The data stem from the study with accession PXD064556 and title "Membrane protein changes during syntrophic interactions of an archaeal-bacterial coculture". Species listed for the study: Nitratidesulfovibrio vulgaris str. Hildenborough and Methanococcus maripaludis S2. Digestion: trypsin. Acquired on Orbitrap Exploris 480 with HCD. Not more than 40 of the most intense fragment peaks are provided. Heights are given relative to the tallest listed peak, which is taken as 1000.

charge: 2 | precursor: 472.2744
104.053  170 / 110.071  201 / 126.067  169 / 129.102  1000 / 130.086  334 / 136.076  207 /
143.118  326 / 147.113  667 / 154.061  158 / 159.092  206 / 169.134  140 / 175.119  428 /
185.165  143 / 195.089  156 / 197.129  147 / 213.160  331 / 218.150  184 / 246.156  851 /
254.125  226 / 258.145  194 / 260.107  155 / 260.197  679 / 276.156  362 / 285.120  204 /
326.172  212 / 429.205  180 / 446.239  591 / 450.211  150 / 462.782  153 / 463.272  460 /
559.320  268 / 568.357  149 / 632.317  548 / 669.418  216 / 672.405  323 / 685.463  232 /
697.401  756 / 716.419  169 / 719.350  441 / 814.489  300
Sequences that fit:
* LAQHYLAK - 0.30
* AAGALEALAR isolated at M+1 - 0.05
The evidence is split between these peptides.
Measured neutral mass: 942.534 Da
Fragment assignments for the leading candidate:
ion	m/z
y1-H2O	129.102
y1	147.113
parent-H2O++	463.272
y1-NH3	130.086
immonium Y	136.076
immonium H	110.071
y2	218.150